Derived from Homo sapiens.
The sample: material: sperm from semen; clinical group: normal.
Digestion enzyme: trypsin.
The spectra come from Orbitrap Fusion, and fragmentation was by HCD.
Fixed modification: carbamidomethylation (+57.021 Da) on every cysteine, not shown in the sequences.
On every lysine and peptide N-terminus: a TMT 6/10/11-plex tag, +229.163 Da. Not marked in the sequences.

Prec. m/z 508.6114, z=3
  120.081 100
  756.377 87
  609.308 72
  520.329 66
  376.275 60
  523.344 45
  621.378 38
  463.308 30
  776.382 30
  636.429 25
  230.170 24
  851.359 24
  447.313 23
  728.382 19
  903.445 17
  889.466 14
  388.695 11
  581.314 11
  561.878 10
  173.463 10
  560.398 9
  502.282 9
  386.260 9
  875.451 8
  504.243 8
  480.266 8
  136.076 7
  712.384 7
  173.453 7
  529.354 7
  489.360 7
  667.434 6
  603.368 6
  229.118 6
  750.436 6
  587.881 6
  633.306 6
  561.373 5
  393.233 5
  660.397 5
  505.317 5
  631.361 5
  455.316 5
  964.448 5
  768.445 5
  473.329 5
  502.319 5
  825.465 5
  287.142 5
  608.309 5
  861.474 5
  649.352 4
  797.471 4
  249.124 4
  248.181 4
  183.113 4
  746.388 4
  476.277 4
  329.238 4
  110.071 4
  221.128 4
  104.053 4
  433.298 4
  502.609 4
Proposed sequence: YSEFFTGSK [99%]
PTMs: only the fixed ones; Formula: C66[13C]8H108N12[15N]2O20; Theoretical neutral mass: 1522.8073 Da; Precursor mass error: +3.3 ppm; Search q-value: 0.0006; Protein's organism: Homo sapiens; Neutral mass: 1522.812 Da
Labelled peaks:
  120.081 100 [immonium F]
  756.377 87 [b4]
  609.308 72 [b3]
  520.329 66 [y3]
  376.275 60 [y1]
  523.344 45 [unknown]
  621.378 38 [y4]
  463.308 30 [y2]
  776.382 30 [unknown]
  636.429 25 [unknown]
  230.170 24 [tag ion]
  851.359 24 [unknown]
  447.313 23 [unknown]
  728.382 19 [a4]
  903.445 17 [b5]
  889.466 14 [unknown]
  388.695 11 [unknown]
  581.314 11 [a3]
  561.878 10 [unknown]
  173.463 10 [unknown]
  560.398 9 [unknown]
  502.282 9 [unknown]
  386.260 9 [unknown]
  875.451 8 [a5]
  504.243 8 [unknown]
  480.266 8 [b2]
  136.076 7 [immonium Y]
  712.384 7 [unknown]
  173.453 7 [unknown]
  529.354 7 [unknown]
  489.360 7 [unknown]
  667.434 6 [unknown]
  603.368 6 [y4-H2O]
  229.118 6 [unknown]
  750.436 6 [y5-H2O]
  587.881 6 [unknown]
  633.306 6 [unknown]
  561.373 5 [unknown]
  393.233 5 [b1]
  660.397 5 [unknown]
  505.317 5 [unknown]
  631.361 5 [unknown]
  455.316 5 [unknown]
  964.448 5 [unknown]
  768.445 5 [y5]
  473.329 5 [unknown]
  502.319 5 [y3-H2O]
  825.465 5 [unknown]
  287.142 5 [unknown]
  608.309 5 [unknown]
  861.474 5 [unknown]
  649.352 4 [unknown]
  797.471 4 [unknown]
  249.124 4 [int(FT)]
  248.181 4 [unknown]
  183.113 4 [unknown]
  746.388 4 [unknown]
  476.277 4 [unknown]
  329.238 4 [unknown]
  110.071 4 [unknown]
  221.128 4 [int(FT-CO)]
  104.053 4 [unknown]
  433.298 4 [unknown]
  502.609 4 [precursor-H2O 3+]